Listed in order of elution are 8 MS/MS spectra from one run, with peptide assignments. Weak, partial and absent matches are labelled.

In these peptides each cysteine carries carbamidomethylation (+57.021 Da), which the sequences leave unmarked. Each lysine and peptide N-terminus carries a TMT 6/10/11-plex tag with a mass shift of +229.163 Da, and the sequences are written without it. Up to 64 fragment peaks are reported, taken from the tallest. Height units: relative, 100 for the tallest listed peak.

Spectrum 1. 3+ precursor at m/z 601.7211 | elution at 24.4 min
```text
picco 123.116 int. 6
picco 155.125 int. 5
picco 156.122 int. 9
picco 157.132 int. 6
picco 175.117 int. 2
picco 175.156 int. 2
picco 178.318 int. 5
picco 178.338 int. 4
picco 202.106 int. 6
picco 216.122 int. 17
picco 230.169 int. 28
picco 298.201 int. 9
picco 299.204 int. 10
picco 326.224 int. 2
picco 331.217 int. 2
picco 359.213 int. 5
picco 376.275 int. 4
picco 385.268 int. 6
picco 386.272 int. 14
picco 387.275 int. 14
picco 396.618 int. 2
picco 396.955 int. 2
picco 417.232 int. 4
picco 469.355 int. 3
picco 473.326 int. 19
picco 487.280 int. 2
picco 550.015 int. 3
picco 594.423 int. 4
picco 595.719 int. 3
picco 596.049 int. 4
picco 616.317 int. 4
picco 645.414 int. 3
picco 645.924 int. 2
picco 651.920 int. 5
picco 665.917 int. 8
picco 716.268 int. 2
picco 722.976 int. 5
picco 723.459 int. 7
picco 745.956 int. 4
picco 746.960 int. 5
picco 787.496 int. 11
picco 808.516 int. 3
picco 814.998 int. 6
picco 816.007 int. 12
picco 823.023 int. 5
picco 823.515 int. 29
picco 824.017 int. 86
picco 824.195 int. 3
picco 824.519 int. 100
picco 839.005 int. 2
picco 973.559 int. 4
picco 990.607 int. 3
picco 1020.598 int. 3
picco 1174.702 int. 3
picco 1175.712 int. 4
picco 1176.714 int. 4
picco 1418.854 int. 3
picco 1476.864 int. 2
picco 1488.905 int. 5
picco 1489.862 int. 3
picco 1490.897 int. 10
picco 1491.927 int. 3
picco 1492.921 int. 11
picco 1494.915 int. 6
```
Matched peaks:
- 230.169: tag ion
- 331.217: a1
- 359.213: b1
- 376.275: y1
- 396.618: y4(3+)
- 396.955: y4(3+) isotope
- 473.326: y2
- 487.280: b2
- 594.423: y4(2+)
- 595.719: parent-H2O(3+)
- 596.049: parent-NH3(3+)
- 616.317: b3
- 665.917: b5(2+)
- 722.976: y6(2+)
- 973.559: b4
Hits:
#1 EQEKKPK - 0.90
Mods: only the fixed ones; Mass error: -1.2 ppm; Cleavages seen: 6 of 6; From protein: Leucine-rich repeat-containing protein 59 (LRRC59, Q96AG4); Protein's organism: Homo sapiens; Measured neutral mass: 1802.141 Da; Order taken from the database: none

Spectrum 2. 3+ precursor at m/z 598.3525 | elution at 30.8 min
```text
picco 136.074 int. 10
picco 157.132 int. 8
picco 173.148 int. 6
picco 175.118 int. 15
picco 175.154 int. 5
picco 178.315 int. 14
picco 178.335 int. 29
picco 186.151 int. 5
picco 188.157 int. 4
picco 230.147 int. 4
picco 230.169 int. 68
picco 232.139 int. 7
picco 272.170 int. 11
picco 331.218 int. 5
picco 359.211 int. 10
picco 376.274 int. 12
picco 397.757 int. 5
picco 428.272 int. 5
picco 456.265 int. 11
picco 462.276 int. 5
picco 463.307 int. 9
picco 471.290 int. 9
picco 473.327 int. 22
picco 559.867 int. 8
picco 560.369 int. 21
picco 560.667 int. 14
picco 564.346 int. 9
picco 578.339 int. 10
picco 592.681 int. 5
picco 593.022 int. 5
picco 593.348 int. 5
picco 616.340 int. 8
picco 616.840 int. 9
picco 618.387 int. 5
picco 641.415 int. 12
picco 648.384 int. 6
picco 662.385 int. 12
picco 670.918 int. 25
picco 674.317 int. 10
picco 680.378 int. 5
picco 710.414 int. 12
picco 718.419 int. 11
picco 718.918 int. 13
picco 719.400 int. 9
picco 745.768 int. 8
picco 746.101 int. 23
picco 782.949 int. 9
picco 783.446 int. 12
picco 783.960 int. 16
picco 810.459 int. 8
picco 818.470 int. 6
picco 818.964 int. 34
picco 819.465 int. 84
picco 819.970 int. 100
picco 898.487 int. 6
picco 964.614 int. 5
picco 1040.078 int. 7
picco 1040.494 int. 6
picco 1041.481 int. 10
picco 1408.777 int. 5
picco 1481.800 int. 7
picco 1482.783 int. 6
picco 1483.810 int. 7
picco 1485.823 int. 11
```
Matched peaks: nothing assigned
Hits: no peptide assigned
Measured neutral mass: 1792.036 Da

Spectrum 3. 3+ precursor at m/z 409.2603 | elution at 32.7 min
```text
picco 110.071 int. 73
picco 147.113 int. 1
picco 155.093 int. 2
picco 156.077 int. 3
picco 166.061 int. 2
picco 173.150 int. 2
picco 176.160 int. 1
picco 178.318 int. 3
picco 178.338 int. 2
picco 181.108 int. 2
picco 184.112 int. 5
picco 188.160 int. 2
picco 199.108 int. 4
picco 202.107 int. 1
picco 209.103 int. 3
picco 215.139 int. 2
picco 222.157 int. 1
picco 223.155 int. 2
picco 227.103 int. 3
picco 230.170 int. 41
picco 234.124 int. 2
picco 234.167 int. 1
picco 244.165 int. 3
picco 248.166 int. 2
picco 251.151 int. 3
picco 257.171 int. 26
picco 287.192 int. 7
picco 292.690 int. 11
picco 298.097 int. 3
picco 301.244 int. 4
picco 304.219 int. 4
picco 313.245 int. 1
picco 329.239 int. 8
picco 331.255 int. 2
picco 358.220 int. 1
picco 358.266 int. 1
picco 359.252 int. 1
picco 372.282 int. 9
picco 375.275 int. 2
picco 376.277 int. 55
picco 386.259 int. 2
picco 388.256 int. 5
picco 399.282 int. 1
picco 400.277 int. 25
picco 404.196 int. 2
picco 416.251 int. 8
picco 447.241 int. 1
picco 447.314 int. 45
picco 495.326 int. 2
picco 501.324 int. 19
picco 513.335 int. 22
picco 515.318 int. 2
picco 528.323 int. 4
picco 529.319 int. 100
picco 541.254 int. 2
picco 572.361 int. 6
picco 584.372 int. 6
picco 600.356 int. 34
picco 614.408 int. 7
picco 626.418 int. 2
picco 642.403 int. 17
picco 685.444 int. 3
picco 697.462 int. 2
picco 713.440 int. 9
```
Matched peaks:
- 110.071: imm(H)
- 223.155: internal-LH-CO
- 230.170: tag ion
- 251.151: internal-LH
- 257.171: y2(2+)
- 301.244: a1
- 329.239: b1
- 358.266: y1-H2O
- 359.252: y1-NH3
- 372.282: a2
- 376.277: y1
- 400.277: b2
- 495.326: y2-H2O
- 501.324: a3
- 513.335: y2
- 529.319: b3
- 572.361: a4
- 600.356: b4
- 626.418: y3
- 685.444: a5
- 697.462: y4
- 713.440: b5
Hits:
#1 VAEALHK - 0.85
Mods: only the fixed ones; Mass error: -0.4 ppm; Cleavages seen: 6 of 6; From protein: Putative monooxygenase p33MONOX (KIAA1191, Q96A73); Protein's organism: Homo sapiens; Measured neutral mass: 1224.759 Da; Order taken from the database: none

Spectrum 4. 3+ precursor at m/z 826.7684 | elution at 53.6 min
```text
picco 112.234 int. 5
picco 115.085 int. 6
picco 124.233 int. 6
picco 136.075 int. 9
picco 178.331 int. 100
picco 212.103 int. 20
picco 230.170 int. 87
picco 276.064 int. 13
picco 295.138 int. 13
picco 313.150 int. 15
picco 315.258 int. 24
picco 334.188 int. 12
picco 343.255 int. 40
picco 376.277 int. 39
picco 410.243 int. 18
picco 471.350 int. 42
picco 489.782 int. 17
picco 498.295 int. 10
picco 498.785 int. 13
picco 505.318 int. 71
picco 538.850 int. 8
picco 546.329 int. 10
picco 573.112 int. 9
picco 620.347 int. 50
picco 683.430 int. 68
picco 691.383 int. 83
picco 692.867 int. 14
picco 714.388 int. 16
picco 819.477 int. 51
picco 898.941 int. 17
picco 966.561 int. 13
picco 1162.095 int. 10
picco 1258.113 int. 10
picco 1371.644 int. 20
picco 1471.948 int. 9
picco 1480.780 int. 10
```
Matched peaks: nothing assigned
Hits: no reliable match
Measured neutral mass: 2477.283 Da

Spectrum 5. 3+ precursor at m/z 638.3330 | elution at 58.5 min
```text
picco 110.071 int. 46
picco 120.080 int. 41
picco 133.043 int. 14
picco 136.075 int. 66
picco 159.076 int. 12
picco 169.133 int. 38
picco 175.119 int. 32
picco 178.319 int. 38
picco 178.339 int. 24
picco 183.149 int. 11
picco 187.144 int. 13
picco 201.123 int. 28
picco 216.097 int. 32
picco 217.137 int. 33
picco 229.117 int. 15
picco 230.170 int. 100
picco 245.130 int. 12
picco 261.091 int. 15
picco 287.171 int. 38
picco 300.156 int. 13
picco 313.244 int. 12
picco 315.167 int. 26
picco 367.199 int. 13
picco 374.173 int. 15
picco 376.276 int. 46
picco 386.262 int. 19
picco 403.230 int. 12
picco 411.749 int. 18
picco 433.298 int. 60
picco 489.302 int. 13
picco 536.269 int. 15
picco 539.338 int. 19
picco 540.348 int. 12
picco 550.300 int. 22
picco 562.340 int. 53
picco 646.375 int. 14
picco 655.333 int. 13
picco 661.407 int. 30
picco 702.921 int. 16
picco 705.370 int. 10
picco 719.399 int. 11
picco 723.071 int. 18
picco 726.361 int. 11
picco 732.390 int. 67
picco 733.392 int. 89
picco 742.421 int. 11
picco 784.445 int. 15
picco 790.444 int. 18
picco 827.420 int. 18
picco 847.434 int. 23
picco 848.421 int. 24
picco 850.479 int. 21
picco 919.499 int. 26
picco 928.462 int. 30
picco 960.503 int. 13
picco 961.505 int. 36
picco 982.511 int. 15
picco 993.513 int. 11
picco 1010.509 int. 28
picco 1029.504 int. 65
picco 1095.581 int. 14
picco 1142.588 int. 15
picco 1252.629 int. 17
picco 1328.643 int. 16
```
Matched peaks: nothing assigned
Hits: not identified
Measured neutral mass: 1911.977 Da

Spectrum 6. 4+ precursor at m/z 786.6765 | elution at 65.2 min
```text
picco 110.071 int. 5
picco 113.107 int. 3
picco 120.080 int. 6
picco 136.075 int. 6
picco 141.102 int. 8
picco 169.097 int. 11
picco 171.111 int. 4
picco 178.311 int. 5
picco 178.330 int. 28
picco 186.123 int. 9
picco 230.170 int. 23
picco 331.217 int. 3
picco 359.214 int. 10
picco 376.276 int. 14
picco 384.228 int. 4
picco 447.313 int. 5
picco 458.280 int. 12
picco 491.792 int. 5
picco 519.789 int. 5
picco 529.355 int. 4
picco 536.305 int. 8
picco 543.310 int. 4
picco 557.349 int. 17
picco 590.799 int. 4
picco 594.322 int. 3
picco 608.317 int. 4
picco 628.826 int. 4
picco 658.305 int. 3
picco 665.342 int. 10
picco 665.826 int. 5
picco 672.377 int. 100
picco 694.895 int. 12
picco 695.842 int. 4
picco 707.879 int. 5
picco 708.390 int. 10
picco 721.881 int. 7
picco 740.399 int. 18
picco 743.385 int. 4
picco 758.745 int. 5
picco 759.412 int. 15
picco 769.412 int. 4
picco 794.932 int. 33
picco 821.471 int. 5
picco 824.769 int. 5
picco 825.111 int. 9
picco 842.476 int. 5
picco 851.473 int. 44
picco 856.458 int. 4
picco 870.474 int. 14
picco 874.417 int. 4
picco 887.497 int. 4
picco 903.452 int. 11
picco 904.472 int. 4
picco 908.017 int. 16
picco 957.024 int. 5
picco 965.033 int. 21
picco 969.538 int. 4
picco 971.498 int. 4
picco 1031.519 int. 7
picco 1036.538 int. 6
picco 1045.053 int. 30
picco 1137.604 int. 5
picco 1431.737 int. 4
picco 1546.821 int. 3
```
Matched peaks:
- 110.071: imm(H)
- 230.170: tag ion
- 376.276: y1
- 458.280: b2
- 608.317: y8(2+)
- 842.476: y10-H2O(2+)
- 851.473: y10(2+)
- 908.017: y11(2+)
- 965.033: b12(2+)
Hits:
#1 LDPILCDCILEKNEQHTVMK - 0.75
Measured neutral mass: 3142.677 Da

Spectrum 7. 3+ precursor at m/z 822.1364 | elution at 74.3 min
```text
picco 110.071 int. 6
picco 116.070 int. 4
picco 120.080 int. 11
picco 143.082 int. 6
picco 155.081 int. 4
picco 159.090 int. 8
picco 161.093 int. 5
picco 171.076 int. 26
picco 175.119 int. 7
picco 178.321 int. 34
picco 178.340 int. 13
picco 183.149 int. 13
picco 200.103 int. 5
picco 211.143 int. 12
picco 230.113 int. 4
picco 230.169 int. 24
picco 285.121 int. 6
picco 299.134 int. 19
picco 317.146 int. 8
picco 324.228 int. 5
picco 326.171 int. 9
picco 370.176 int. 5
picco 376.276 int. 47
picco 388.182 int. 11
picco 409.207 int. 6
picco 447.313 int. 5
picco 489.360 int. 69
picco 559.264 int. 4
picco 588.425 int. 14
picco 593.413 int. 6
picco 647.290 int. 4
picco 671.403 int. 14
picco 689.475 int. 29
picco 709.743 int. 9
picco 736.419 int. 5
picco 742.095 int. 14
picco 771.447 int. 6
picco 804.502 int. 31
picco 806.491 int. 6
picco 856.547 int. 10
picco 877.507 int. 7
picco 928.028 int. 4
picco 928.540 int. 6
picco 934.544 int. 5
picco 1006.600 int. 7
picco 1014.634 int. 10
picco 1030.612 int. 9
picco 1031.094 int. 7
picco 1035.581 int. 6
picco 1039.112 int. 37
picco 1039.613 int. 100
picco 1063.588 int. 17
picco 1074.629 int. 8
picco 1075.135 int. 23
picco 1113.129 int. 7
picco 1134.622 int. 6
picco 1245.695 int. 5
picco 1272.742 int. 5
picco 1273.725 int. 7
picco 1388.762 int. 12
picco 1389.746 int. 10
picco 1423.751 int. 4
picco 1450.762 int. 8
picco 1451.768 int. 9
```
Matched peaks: nothing assigned
Hits: no reliable match
Measured neutral mass: 2463.387 Da

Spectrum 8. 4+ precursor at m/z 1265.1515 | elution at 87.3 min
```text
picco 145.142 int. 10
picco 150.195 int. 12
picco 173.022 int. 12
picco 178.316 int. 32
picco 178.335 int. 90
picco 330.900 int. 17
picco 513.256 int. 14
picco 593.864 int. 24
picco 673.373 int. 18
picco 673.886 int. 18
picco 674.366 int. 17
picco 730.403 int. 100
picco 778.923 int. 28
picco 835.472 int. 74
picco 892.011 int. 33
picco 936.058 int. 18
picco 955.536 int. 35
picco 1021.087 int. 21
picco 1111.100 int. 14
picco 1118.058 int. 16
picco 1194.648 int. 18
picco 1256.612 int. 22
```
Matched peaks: nothing assigned
Hits: no confident match
Measured neutral mass: 5056.577 Da

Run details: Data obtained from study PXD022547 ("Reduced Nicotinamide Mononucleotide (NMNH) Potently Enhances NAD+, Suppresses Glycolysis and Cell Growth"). Sample from Homo sapiens. The study tests whether reduced nicotinamide mononucleotide (NMNH) raises NAD+ and NADH more strongly than NMN and how it affects glycolysis, the TCA cycle and cell growth. Proteomics of human cultured cells treated with NMNH or control used TMT sixplex labelling, so each run holds a mix of conditions, apparently split into HPLC fractions. Sample conditions: material: cultured cells. Digestion was done with trypsin. Note that the data were acquired on Orbitrap Fusion Lumos with HCD fragmentation.